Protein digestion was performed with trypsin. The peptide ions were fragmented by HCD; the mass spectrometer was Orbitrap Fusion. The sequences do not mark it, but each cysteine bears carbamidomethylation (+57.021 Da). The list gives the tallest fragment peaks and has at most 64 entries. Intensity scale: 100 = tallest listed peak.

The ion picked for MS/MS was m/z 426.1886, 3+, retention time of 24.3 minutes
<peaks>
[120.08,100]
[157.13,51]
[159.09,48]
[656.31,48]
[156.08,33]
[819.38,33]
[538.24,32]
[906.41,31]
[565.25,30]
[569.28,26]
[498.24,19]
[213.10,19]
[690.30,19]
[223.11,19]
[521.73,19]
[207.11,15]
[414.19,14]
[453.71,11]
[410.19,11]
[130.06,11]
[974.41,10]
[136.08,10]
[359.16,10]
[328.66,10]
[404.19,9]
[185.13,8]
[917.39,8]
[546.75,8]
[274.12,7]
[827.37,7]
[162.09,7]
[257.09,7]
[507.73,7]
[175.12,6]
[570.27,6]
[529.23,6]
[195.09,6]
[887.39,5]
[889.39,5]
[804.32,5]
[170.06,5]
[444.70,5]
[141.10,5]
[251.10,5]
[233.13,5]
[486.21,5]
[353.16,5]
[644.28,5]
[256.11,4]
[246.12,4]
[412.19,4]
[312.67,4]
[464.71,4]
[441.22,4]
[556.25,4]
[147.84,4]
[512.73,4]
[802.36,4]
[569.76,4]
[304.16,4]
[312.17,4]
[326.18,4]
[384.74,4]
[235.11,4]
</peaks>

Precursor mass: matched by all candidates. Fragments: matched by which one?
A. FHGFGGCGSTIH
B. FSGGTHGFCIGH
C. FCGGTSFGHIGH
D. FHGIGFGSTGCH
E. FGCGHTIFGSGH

Option B.

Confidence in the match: 0.99
Peak identities: immonium F 120.08; y1 156.08; y11²⁺ 565.25; y2 213.10; y6 690.30; y10²⁺ 521.73; a2 207.11; y7²⁺ 414.19; b3-H2O 274.12; y7 827.37; y2-H2O 195.09; y4 486.21; internal GGTH 353.16; b7 644.28; y8²⁺ 464.71; y11-H2O²⁺ 556.25; y10-H2O²⁺ 512.73; y3 326.18; b2 235.11